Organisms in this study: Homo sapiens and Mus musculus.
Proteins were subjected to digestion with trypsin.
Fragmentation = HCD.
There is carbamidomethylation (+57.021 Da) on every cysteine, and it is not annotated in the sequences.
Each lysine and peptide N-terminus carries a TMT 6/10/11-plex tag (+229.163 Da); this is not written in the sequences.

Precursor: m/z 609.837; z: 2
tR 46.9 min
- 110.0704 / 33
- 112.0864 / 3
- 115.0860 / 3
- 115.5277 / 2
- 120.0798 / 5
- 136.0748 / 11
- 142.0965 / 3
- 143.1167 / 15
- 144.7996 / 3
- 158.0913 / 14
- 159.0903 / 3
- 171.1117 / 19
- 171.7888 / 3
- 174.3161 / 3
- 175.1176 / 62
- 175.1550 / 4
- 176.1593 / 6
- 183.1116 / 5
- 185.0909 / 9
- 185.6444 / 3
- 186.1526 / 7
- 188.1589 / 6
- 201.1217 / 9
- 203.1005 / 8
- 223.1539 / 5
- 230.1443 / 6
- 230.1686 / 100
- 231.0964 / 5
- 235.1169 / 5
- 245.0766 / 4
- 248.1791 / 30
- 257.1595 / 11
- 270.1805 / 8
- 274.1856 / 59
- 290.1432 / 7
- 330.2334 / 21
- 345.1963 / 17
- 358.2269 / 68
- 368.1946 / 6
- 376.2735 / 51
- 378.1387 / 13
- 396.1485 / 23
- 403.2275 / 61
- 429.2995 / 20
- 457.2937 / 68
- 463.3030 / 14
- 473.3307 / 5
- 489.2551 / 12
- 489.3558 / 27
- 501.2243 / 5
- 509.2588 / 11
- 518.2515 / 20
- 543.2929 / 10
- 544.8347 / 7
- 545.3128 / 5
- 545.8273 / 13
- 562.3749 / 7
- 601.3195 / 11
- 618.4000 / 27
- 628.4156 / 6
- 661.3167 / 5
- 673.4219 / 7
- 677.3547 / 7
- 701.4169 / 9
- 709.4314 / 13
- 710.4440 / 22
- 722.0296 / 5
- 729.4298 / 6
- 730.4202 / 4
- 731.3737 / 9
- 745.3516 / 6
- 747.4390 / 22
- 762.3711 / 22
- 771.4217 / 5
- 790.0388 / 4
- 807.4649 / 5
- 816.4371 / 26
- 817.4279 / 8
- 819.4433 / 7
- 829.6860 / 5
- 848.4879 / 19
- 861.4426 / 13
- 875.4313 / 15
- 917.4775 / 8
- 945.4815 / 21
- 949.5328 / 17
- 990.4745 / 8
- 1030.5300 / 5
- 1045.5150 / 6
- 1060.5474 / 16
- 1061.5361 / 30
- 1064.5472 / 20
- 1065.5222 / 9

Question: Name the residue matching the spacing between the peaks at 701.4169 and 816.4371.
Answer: A difference of 115.0202 is observed; it matches asparagine (N) with deamidation, residue mass 115.0269.

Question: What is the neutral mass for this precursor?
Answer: By the relation M = (m/z − 1.00728) × 2, M is 1217.659 Da.

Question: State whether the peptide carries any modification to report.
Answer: Yes, the peptide has deamidation on N5.

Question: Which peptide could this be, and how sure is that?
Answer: QVPFN(deam)EVR
Probability: 99%
Alternatives: none

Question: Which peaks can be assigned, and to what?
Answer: imm(R-NH3) at 112.0864, imm(F) at 120.0798, y1-NH3 at 158.0913, y1 at 175.1176, whole tag at 230.1686, y2-NH3 at 257.1595, y2 at 274.1856, a1 at 330.2334, b1 at 358.2269, y3 at 403.2275, a2 at 429.2995, b2 at 457.2937, y4-NH3 at 501.2243, y4 at 518.2515, precursor-NH3++ at 601.3195, a4 at 673.4219, b4 at 701.4169, y6-NH3 at 745.3516, y6 at 762.3711, b5 at 816.4371, y7 at 861.4426, b6 at 945.4815